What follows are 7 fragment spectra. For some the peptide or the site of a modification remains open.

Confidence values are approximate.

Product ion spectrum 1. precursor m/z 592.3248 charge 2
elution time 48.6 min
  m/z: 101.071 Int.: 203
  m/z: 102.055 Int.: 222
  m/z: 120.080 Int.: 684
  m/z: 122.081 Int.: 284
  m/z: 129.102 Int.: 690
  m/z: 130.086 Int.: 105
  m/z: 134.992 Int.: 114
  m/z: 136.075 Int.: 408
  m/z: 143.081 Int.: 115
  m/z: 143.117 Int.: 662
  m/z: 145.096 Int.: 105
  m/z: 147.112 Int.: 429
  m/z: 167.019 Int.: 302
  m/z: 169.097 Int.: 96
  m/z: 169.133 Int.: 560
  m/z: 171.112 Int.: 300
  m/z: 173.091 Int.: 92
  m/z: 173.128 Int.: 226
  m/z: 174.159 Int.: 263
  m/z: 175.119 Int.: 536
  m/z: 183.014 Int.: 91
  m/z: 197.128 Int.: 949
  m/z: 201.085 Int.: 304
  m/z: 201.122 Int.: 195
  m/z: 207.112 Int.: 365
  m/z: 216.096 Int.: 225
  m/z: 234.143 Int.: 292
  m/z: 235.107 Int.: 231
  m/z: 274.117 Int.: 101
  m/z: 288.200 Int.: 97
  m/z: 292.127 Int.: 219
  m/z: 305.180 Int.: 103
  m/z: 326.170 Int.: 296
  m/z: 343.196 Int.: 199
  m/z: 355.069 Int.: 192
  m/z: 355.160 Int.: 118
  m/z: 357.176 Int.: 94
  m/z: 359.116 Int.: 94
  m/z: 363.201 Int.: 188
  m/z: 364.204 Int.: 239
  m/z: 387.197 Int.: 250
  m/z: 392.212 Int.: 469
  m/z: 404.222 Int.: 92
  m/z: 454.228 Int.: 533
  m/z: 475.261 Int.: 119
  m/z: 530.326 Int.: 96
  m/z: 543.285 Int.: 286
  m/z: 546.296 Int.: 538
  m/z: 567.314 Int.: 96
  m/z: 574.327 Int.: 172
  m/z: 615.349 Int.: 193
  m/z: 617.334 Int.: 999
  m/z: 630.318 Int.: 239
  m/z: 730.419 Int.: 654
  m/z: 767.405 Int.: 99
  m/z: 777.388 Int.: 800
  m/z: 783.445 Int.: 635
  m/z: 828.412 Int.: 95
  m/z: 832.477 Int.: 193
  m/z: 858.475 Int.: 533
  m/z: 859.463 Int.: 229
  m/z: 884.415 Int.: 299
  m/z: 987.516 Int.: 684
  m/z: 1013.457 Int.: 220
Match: [Delta:H(2)C(2)]-VAEQLAAAQTR (0.90)
Species: Vibrio cholerae
Peaks accounted for:
| m/z | ion |
|---|---|
| 175.119 | y_1 +R |
| 404.222 | y_3 +QT |
| 475.261 | y_4 +A |
| 546.296 | y_5 +A |
| 617.334 | y_6 +A |
| 730.419 | y_7 +L |
| 858.475 | y_8 +Q |
| 987.516 | y_9 +E |
| 197.128 | b_2 +[Delta:H(2)C(2)]-VA |
| 326.170 | b_3 +E |
| 454.228 | b_4 +Q |
| 567.314 | b_5 +L |
| 387.197 | y_3-NH3 |
| 169.133 | a_2 |
| 101.071 | imm. Q |
| 102.055 | imm. E |

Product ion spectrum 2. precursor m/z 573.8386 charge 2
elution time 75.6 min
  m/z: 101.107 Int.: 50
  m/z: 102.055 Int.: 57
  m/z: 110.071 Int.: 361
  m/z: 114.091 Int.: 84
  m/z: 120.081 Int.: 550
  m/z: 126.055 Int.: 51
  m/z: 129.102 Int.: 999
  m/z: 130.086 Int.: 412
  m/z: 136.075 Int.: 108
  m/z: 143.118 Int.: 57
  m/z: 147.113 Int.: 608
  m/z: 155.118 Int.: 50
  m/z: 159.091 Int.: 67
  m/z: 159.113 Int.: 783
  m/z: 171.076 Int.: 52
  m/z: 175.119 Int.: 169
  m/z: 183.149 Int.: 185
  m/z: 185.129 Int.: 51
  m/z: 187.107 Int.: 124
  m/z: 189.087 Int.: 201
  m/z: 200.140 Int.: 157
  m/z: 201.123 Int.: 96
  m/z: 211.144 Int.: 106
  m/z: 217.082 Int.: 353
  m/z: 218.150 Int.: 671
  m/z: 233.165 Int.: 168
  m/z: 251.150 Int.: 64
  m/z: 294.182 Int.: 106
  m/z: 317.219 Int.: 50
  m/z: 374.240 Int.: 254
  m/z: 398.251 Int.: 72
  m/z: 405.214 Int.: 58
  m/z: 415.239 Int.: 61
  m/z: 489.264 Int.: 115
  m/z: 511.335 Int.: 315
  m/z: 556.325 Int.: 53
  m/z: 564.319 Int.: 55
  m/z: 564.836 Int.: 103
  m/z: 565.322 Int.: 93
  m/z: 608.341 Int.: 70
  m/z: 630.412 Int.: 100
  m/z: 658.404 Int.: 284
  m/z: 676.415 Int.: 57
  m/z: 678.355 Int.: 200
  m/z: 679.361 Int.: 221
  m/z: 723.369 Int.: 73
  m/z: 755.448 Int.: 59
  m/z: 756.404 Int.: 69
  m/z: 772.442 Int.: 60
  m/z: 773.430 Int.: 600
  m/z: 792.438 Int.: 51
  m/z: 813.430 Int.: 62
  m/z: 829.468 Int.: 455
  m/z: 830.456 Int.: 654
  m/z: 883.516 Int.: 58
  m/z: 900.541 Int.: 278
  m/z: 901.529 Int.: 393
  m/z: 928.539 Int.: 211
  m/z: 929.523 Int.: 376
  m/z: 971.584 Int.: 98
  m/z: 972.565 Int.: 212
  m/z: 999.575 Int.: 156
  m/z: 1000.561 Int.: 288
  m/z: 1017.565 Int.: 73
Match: RGIALFN[Deamidated]GVAK (0.99)
Elemental formula: C52H87N15O14
Species: Vibrio cholerae
Peaks accounted for:
| m/z | ion |
|---|---|
| 147.113 | y_1 +K |
| 218.150 | y_2 +A |
| 317.219 | y_3 +V |
| 374.240 | y_4 +G |
| 489.264 | y_5 +N[Deamidated] |
| 398.251 | b_4 |
| 511.335 | b_5 +L |
| 658.404 | b_6 +F |
| 773.430 | b_7 +N[Deamidated] |
| 830.456 | b_8 +G |
| 929.523 | b_9 +V |
| 1000.561 | b_10 +A |
| 129.102 | y_1-H2O |
| 130.086 | y_1-NH3 |
| 200.140 | y_2-H2O |
| 201.123 | y_2-NH3 |
| 756.404 | b_7-NH3 |
| 813.430 | b_8-NH3 |
| 630.412 | a_6 |
| 901.529 | a_9 |
| 972.565 | a_10 |
| 564.836 | prec-H2O^2 |
| 565.322 | prec-NH3^2 |
| 185.129 | int. IA |
| 101.107 | imm. K |
| 120.081 | imm. F |

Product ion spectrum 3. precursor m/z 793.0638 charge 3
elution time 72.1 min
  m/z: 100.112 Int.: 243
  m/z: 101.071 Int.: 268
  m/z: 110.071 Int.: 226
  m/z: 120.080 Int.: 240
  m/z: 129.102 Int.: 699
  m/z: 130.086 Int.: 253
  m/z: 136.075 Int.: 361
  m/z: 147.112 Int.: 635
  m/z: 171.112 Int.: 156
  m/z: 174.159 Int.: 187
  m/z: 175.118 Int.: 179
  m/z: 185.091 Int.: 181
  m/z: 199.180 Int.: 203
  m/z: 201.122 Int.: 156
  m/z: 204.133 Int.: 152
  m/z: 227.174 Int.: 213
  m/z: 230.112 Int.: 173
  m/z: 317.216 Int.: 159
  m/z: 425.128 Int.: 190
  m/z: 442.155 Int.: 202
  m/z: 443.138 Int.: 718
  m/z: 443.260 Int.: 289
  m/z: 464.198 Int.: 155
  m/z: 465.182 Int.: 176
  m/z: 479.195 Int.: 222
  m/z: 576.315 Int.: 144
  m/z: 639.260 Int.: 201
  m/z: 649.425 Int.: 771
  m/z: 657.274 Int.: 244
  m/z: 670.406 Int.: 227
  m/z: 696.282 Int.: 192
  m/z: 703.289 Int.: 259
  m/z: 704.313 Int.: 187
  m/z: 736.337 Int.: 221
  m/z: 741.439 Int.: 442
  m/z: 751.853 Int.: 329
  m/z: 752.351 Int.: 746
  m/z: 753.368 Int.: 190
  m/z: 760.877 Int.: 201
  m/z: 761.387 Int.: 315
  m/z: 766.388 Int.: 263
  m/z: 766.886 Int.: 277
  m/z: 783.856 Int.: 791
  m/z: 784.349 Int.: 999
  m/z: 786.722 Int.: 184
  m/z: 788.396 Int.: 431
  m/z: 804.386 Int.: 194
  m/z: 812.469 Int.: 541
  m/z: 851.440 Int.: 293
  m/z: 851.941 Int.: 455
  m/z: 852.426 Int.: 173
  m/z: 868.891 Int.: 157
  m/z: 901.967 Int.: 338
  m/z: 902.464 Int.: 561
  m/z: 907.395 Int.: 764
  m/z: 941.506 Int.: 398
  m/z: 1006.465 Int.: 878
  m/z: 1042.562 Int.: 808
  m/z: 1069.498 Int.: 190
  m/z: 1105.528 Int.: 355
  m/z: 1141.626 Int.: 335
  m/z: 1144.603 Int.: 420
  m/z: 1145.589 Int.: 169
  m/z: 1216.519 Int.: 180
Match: QTDDLTGLSSSEVTEAAARPAAGK isolated at M+2 (0.99)
Elemental formula: C97H163N29O40
Species: Vibrio cholerae
Peaks accounted for:
| m/z | ion |
|---|---|
| 147.112 | y_1 +K |
| 204.133 | y_2 +G |
| 443.260 | y_5 +PAA |
| 670.406 | y_7 +AR |
| 741.439 | y_8 +A |
| 812.469 | y_9 +A |
| 941.506 | y_10 +E |
| 1042.562 | y_11 +T |
| 1141.626 | y_12 +V |
| 766.388 | y_16^2 |
| 851.440 | y_18^2 +GL |
| 901.967 | y_19^2 +T |
| 230.112 | b_2 +QT |
| 129.102 | y_1-H2O |
| 130.086 | y_1-NH3 |
| 442.155 | b_4-H2O |
| 443.138 | b_4-NH3 |
| 657.274 | b_6-NH3 |
| 1216.519 | b_12-H2O |
| 1006.465 | b_20-H2O^2 |
| 101.071 | a_1 |
| 786.722 | prec-NH3^3 |
| 766.886 | y_16^2+i |
| 851.941 | y_18^2+i |
| 902.464 | y_19^2+i |

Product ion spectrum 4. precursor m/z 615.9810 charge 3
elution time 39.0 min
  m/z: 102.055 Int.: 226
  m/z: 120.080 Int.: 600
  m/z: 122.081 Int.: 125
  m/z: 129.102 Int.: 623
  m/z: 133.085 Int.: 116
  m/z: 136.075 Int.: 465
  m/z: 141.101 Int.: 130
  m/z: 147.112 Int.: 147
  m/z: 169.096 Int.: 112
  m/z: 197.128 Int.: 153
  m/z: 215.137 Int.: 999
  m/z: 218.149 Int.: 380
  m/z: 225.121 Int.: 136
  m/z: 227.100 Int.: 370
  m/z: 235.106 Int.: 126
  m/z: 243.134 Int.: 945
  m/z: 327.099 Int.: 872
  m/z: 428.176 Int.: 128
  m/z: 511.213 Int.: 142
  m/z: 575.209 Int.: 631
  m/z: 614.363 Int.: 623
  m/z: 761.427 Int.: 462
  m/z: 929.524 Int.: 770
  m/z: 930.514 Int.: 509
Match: ELVPESNM[Oxidation]PAFPWLAK isolated at M+1 (0.85)
Elemental formula: C86H129N19O24S
Species: Vibrio cholerae
Peaks accounted for:
| m/z | ion |
|---|---|
| 147.112 | y_1 +K |
| 218.149 | y_2 +A |
| 614.363 | y_5 +PWL |
| 761.427 | y_6 +F |
| 929.524 | y_8 +PA |
| 243.134 | b_2 +EL |
| 129.102 | y_1-H2O |
| 225.121 | b_2-H2O |
| 102.055 | a_1 |
| 215.137 | a_2 |
| 141.101 | int. PA-CO |
| 169.096 | int. PA |
| 197.128 | int. VP |
| 227.100 | int. PE |
| 428.176 | int. PESN |
| 575.209 | int. PESNM[Oxidation] |
| 120.080 | imm. F |

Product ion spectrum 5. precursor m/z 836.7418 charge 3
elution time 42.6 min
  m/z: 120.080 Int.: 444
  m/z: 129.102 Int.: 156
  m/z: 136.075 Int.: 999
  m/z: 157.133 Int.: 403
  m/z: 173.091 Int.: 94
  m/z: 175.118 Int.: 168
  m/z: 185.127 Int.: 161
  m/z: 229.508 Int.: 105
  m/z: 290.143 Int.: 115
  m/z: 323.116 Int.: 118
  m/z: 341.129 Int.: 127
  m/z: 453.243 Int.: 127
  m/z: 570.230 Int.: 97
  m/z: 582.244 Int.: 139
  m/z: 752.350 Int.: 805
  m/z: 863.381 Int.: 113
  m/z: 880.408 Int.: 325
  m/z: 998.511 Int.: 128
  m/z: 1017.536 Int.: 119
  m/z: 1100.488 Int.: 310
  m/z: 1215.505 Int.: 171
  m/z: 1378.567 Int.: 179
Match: TALGAGLEVFGIYDGYQGLYEDR isolated at M+1 (0.90)
Elemental formula: C114H167N27O37
Species: Vibrio cholerae
Peaks accounted for:
| m/z | ion |
|---|---|
| 175.118 | y_1 +R |
| 290.143 | y_2 +D |
| 582.244 | y_4 +YE |
| 752.350 | y_6 +GL |
| 880.408 | y_7 +Q |
| 1100.488 | y_9 +GY |
| 1215.505 | y_10 +D |
| 1378.567 | y_11 +Y |
| 173.091 | b_2 +TA |
| 863.381 | y_7-NH3 |
| 453.243 | b_6-H2O |
| 998.511 | b_11-H2O |
| 157.133 | int. AL-CO |
| 185.127 | int. AL |
| 120.080 | imm. F |
| 136.075 | imm. Y |

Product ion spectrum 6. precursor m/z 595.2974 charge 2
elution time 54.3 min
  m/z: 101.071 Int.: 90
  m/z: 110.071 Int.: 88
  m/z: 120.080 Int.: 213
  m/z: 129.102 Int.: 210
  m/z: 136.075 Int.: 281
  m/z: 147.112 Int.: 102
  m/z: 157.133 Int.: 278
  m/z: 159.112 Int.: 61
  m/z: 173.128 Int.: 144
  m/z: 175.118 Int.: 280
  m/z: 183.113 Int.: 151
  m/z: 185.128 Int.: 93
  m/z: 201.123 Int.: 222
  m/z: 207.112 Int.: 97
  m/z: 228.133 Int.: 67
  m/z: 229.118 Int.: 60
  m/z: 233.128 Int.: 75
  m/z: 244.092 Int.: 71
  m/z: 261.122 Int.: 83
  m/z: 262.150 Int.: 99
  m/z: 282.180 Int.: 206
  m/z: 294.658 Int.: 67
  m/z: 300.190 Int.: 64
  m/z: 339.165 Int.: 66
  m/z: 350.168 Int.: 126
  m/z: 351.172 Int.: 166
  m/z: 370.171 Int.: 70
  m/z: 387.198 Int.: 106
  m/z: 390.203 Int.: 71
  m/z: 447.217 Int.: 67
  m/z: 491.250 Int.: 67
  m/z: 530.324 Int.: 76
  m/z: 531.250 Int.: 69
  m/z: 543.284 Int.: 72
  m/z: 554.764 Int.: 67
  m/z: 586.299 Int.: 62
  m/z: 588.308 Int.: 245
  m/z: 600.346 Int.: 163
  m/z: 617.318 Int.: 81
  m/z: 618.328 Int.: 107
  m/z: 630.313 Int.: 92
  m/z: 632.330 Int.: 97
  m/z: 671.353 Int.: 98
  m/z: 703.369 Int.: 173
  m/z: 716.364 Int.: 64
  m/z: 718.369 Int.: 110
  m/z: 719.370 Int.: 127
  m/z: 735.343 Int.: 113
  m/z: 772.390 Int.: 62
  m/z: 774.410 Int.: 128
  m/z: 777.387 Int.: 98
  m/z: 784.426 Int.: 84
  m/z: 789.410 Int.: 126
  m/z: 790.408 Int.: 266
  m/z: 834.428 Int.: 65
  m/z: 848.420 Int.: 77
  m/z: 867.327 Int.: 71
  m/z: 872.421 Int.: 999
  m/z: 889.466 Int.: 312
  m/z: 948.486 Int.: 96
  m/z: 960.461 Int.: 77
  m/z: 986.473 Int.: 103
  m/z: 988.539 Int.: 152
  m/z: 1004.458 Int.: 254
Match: ALDDAAEQSLR isolated at M+1 (0.99)
Elemental formula: C48H81N15O20
Species: Vibrio cholerae
Peaks accounted for:
| m/z | ion |
|---|---|
| 175.118 | y_1 +R |
| 632.330 | y_5 |
| 703.369 | y_6 +A |
| 774.410 | y_7 +A |
| 1004.458 | y_9 +DD |
| 185.128 | b_2 +AL |
| 872.421 | y_8-NH3 |
| 157.133 | a_2 |
| 101.071 | imm. Q |

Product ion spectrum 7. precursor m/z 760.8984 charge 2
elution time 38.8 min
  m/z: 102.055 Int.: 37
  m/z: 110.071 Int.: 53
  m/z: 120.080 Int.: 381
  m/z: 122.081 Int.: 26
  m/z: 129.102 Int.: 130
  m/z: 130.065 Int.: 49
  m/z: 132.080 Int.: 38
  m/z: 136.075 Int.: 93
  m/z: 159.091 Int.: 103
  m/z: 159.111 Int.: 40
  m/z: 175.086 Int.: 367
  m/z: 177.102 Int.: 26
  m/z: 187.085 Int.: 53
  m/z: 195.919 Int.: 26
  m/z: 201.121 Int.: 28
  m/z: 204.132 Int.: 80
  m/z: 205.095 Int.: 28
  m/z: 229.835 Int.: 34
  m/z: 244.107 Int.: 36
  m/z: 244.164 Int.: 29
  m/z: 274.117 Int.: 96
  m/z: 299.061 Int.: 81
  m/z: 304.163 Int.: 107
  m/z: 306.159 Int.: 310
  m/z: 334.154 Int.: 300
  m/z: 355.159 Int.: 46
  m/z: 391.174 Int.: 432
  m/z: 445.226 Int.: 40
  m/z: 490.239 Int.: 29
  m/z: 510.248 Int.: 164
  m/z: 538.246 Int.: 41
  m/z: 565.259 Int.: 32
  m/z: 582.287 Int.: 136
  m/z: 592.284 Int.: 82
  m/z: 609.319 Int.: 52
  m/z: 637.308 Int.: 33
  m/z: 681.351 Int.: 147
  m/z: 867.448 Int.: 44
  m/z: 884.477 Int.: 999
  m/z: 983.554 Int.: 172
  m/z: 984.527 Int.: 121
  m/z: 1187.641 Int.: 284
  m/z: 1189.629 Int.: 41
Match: FWGFVPQENLVGK (0.45); FWGFVPEQNLVGK (0.30)
Peaks accounted for (top candidate):
| m/z | ion |
|---|---|
| 204.132 | y_2 +GK |
| 884.477 | y_8 |
| 983.554 | y_9 +V |
| 1187.641 | y_11 +GF |
| 334.154 | b_2 +FW |
| 391.174 | b_3 +G |
| 538.246 | b_4 +F |
| 637.308 | b_5 +V |
| 129.102 | y_1-H2O |
| 867.448 | y_8-NH3 |
| 306.159 | a_2 |
| 510.248 | a_4 |
| 609.319 | a_5 |
| 177.102 | int. GF-CO |
| 205.095 | int. GF |
| 244.107 | int. WG |
| 304.163 | int. GFV |
| 355.159 | int. PQE |
| 490.239 | int. WGFV |
| 582.287 | int. PQENL |
| 681.351 | int. PQENLV |
| 102.055 | imm. E |
| 120.080 | imm. F |
| 159.091 | imm. W |

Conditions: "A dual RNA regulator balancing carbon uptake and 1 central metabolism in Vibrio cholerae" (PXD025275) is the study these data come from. Sample from Vibrio cholerae O1 biovar El Tor str. N16961. Anti-FLAG co-immunoprecipitation from mid-log LB cultures; SP3 cleanup, reduction, alkylation, trypsin digestion; nanoLC on Acclaim PepMap C18 (50 cm) coupled to Q Exactive Plus; Proteome Discoverer SequestHT search. The sample: material: cell lysate immunoprecipitate; genotype: wild type with empty vector control; treatment: anti-FLAG pull-down; medium: LB; time: mid-log phase. The proteins underwent trypsin digestion. Acquisition details: instrument Q Exactive Plus, fragmentation HCD.